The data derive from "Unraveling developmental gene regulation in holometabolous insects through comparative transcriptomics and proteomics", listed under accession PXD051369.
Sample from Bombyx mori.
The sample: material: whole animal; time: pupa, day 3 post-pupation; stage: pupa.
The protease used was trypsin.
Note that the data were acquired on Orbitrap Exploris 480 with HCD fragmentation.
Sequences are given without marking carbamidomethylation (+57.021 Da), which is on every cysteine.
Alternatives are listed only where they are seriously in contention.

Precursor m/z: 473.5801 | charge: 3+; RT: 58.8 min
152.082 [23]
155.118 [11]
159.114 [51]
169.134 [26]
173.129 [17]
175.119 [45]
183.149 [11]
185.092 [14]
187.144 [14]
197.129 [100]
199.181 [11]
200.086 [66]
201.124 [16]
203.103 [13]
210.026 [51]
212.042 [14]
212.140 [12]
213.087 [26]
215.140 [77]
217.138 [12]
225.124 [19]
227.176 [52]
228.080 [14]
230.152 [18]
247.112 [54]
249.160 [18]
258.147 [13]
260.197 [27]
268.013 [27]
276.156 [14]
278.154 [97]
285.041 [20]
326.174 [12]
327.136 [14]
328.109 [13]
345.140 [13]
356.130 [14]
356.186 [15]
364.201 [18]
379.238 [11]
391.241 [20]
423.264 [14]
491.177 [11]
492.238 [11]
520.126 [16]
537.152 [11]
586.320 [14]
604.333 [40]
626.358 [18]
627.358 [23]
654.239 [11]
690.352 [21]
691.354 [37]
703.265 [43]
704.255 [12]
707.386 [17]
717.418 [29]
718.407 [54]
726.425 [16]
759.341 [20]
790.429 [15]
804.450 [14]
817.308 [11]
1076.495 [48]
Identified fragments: 260.20 [y(2)+]; 423.26 [y(3)+]; 586.32 [y(4)+]; 1076.50 [y(8)+]; 215.14 [b(2)+]; 197.13 [b(2)-H2O+]; 187.14 [a(2)+]
Suggested sequence: LTKPDDYYYLK, probability 98%
Theoretical neutral mass: 1417.7129 Da
Precursor error: +3.9 ppm
Intensity explained: 18%
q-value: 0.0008